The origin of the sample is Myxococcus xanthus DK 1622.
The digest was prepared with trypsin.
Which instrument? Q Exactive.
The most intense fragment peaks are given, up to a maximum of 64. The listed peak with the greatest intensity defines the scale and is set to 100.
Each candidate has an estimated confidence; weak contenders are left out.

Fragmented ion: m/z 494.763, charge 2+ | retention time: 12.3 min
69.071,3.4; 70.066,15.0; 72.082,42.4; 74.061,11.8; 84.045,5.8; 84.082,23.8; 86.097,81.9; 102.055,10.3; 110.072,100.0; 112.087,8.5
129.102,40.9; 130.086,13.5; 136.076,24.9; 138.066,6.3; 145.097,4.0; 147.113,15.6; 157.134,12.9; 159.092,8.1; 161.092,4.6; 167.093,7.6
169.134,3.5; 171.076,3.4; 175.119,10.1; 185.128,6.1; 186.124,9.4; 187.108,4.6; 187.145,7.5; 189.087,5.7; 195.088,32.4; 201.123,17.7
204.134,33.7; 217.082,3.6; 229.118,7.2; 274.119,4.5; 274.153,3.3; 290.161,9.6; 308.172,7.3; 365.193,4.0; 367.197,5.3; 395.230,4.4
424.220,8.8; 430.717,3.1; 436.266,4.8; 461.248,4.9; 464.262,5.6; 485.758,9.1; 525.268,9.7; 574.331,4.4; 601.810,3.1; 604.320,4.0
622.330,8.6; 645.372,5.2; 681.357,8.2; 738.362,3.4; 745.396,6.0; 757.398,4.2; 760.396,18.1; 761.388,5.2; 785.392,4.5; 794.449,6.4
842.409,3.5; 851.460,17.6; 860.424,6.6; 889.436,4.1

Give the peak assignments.
147.113 (y1), 204.134 (y2), 367.197 (y3), 424.220 (y4), 525.268 (y5), 681.357 (y7), 794.449 (y8), 851.460 (y9), 195.088 (b2), 308.172 (b3), 365.193 (b4), 464.262 (b5), 622.330 (b7), 785.392 (b8), 842.409 (b9), 129.102 (y1-H2O), 130.086 (y1-NH3), 186.124 (y2-H2O), 187.108 (y2-NH3), 290.161 (b3-H2O), 274.153 (b6-H2O²⁺), 604.320 (b7-H2O), 167.093 (a2), 436.266 (a5), 757.398 (a8), 485.758 (parent-H2O²⁺), 201.123 (int(VT)), 72.082 (immonium V), 74.061 (immonium T), 84.082 (immonium K-NH3), 86.097 (immonium L/I), 110.072 (immonium H), 136.076 (immonium Y)

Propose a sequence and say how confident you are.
{"HGLGVTGYGK": 0.99}
Apparently also in the isolation window: VEDALNATR, charge 2, m/z 494.76; its peaks: 175.119 (y1), 229.118 (b2), 461.248 (y4), 574.331 (y5), 645.372 (y6), 760.396 (y7), 889.436 (y8)